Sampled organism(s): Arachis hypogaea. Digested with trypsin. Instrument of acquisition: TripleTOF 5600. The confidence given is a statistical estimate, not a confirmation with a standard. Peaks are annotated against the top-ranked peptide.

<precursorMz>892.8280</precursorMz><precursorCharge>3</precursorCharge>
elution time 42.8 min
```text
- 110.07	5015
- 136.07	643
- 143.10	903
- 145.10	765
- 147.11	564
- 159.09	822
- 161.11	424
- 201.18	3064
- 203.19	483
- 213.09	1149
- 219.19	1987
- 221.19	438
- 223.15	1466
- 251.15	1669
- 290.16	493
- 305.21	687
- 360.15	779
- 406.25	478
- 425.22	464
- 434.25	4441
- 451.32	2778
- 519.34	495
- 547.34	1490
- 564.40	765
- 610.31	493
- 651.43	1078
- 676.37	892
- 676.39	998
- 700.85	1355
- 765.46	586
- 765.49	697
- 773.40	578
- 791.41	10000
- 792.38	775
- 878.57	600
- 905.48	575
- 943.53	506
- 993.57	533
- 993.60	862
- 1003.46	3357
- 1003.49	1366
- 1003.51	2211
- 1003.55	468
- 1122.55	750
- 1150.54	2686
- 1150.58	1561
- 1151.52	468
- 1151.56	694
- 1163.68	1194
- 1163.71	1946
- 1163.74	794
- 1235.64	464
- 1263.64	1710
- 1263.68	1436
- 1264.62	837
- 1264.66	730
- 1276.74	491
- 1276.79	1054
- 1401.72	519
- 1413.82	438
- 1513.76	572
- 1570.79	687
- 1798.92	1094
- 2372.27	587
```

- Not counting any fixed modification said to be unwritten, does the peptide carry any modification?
  Yes, namely an iTRAQ 8-plex tag on the N-terminus and an iTRAQ 8-plex tag on K18.

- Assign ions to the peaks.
  451.32 [y1 +K(itraq8)]; 564.40 [y2 +I]; 651.43 [y3 +S]; 765.49 [y4 +N]; 878.57 [y5 +I]; 993.60 [y6 +D]; 1163.71 [y8 +GI]; 1276.79 [y9 +I]; 1413.82 [y10 +H]; 943.53 [y14++]; 434.25 [b1 +(itraq8)-E]; 547.34 [b2 +I]; 676.37 [b3 +E]; 791.41 [b4 +D]; 1003.49 [b6 +PD]; 1150.54 [b7 +F]; 1263.64 [b8 +I]; 700.85 [b9++ +H]; 1513.76 [b10 +I]; 1570.79 [b11 +G]; 1798.92 [b13 +ID]; 773.40 [b4-H2O]; 406.25 [a1]; 519.34 [a2]; 1235.64 [a8]; 213.09 [internal DP]; 223.15 [internal IH-CO]; 251.15 [internal IH]; 360.15 [internal PDF]; 110.07 [immonium H]

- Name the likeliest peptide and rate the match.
  #1 (itraq8)-EIEDPDFIHIGIDINSIK(itraq8): 99%